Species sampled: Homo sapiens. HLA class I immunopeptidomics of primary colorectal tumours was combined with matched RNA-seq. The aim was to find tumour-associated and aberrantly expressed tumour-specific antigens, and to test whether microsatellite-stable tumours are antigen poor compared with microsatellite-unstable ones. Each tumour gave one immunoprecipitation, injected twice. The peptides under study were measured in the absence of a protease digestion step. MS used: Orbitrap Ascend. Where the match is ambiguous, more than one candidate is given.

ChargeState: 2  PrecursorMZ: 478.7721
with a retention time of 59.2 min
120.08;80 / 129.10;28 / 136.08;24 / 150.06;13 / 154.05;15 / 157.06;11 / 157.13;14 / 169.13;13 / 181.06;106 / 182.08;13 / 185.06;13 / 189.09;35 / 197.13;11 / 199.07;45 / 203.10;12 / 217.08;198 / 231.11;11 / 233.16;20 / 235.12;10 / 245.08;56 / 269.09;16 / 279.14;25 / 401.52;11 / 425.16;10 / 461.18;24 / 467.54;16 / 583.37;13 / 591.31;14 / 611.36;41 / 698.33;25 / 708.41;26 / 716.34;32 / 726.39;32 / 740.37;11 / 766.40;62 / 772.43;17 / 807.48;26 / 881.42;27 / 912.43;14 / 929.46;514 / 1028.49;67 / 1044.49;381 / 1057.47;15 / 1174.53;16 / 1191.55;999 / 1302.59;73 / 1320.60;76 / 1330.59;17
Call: AARAQLPVM [90%]
Calculated mass: 955.5273 Da | Error: +2.4 ppm | Bonds covered: 3 of 8 | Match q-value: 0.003 | Protein: Nucleolar protein 6 (NOL6, Q9H6R4)
Explained peaks:
120.08;80 = n/a / 129.10;28 = n/a / 136.08;24 = n/a / 150.06;13 = y1 / 154.05;15 = n/a / 157.06;11 = n/a / 157.13;14 = n/a / 169.13;13 = n/a / 181.06;106 = n/a / 182.08;13 = n/a / 185.06;13 = n/a / 189.09;35 = n/a / 197.13;11 = n/a / 199.07;45 = n/a / 203.10;12 = n/a / 217.08;198 = n/a / 231.11;11 = n/a / 233.16;20 = n/a / 235.12;10 = n/a / 245.08;56 = n/a / 269.09;16 = n/a / 279.14;25 = n/a / 401.52;11 = n/a / 425.16;10 = n/a / 461.18;24 = n/a / 467.54;16 = n/a / 583.37;13 = a6 / 591.31;14 = n/a / 611.36;41 = b6 / 698.33;25 = n/a / 708.41;26 = b7 / 716.34;32 = n/a / 726.39;32 = n/a / 740.37;11 = n/a / 766.40;62 = n/a / 772.43;17 = n/a / 807.48;26 = b8 / 881.42;27 = n/a / 912.43;14 = n/a / 929.46;514 = n/a / 1028.49;67 = n/a / 1044.49;381 = n/a / 1057.47;15 = n/a / 1174.53;16 = n/a / 1191.55;999 = n/a / 1302.59;73 = n/a / 1320.60;76 = n/a / 1330.59;17 = n/a
Probably mixed in: DEFDGRSFRSGY, charge 3, m/z 479.21; its peaks: y1 182.08, b2 245.08, y6 716.34, y8 929.46, y9 1044.49, y10 1191.55, y11 1320.60